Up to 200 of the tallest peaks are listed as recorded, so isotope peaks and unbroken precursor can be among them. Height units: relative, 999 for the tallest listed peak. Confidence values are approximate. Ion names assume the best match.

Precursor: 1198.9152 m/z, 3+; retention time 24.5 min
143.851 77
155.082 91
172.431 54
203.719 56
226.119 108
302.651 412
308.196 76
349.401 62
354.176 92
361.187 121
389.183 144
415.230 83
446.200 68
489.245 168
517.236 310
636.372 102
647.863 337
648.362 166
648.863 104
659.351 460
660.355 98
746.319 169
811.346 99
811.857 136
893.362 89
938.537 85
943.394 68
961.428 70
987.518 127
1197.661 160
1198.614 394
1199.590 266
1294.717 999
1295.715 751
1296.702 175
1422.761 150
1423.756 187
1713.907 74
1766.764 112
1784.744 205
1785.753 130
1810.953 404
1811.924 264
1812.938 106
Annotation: 155.082 [int PG]; 226.119 [int PGA]; 308.196 [int PPL]; 389.183 [int AYPG]; 415.230 [y5+]; 446.200 [int NAYP]; 636.372 [int PPLSQL]; 647.863 [y13++]; 648.362 [y13++ iso1]; 648.863 [y13++ iso2]; 659.351 [y7+]; 660.355 [y7+ iso1]; 746.319 [b6+]; 811.346 [b15++]; 943.394 [b8-H2O+]; 961.428 [b8+]; 987.518 [y10+]; 1294.717 [y13+]; 1295.715 [y13+ iso1]; 1422.761 [y15+]; 1423.756 [y15+ iso1]; 1713.907 [y18+]; 1766.764 [b16-H2O+]; 1784.744 [b16+]; 1785.753 [b16+ iso1]; 1810.953 [y19+]
Candidates, best first:
  EQHHDVSQGTLGM(ox)NAYPGAYGAPPLSQLPFGGGPK (90%)
Modifications: oxidation on M13
Formula: C159H236N44O50S
Calculated monoisotopic mass: 3593.6998 Da
Order not shown by the fragments: E1-V6, S7-Q8, G9-A15, G18-Y20, G21-A22, P23-L25, S26-L28, P29-F30, G31-K35

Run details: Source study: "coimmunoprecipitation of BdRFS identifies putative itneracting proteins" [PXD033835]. Sample source (organism): Brachypodium distachyon. Conditions of this sample: material: leaf; health: healthy; extract: co-immunoprecipitation eluate, in-gel trypsin digest. The protein sample was treated with trypsin for digestion. Instrument used: Q Exactive HF. Fragmentation used: HCD.